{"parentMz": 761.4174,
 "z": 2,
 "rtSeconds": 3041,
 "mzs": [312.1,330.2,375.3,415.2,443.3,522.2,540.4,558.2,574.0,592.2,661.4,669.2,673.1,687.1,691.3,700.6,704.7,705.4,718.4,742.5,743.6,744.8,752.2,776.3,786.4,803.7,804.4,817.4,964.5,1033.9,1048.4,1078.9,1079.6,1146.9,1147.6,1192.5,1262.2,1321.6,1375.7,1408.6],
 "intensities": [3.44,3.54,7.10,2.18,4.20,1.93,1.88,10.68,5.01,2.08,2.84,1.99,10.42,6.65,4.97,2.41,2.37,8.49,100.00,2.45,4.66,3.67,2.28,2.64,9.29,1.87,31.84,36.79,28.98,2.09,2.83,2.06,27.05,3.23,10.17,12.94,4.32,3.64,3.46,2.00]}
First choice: ISELDFVPFVDLK [0.99]
Precursor mass error: +5.0 ppm; Share of listed intensity explained: 82%; Backbone bonds with an ion: 9 of 12; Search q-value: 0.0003; Precursor neutral mass: 1520.820 Da
Interpreted peaks:
312.1: b3-H2O
330.2: b3
375.3: y3
415.2: a4
443.3: b4
558.2: b5
661.4: y11^2
705.4: b6
718.4: y6
776.3: a7
786.4: b7-H2O
804.4: b7
817.4: y7
964.5: y8
1048.4: b9
1079.6: y9
1147.6: b10
1192.5: y10
1321.6: y11
1375.7: b12

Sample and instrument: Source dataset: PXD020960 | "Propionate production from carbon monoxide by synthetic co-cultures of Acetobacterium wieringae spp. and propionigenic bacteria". The study's record names Acetobacterium wieringae and Anaerotignum neopropionicum DSM 3847. The sample: strain: Acetobacterium wieringae strain JM + Anaerotignum neopropionicum DSM 3847; material: cell pellet; treatment: carbon monoxide with 20 mM acetate; medium: basal medium with 1 mM formate, 0.1 g/L yeast extract, 20 mM acetate, CO/N2/CO2 (50:30:20) headspace; time: day 4; extract: SDS lysate, in-gel trypsin digest; fraction: gel slice 1. Proteolysis: trypsin. Spectra were acquired by CID fragmentation; the instrument was LTQ Orbitrap. Fragment m/z values are accurate only to about 0.5.